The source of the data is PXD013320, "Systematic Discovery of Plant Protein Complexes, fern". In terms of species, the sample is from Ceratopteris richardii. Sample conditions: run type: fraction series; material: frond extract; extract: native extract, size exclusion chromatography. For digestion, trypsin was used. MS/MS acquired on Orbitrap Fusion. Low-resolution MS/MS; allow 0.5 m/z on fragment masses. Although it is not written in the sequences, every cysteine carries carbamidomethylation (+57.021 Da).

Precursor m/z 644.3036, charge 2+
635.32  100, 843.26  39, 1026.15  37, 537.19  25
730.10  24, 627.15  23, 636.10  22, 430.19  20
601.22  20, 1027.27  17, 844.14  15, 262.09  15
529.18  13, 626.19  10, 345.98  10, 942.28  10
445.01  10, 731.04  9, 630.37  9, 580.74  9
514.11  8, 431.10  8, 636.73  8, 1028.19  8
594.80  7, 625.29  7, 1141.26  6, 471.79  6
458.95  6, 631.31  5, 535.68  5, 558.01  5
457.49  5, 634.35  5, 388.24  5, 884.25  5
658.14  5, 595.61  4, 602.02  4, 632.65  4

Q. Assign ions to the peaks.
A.
y2 262.09
y4 514.11
y5 601.22
y6 730.10
y7 843.26
y8 942.28
y8^2 471.79
y9^2 537.19
y10^2 594.80
b3 345.98
b4 445.01
b5 558.01
b9 1026.15
parent-18^2 635.32
y6+i 731.04
y7+i 844.14
b9+i 1027.27

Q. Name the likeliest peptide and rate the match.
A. {"VDMVIESHDSR": "99%"}

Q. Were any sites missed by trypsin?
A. There are none.

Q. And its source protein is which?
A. Uncharacterized protein (KP509_21G072300, A0A8T2SBT5), residues 417 to 427.

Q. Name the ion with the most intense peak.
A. The identity of the m/z 635.32 peak is parent-18^2: the whole peptide after loss of water.

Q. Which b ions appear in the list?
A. b3, b4, b5 and b9.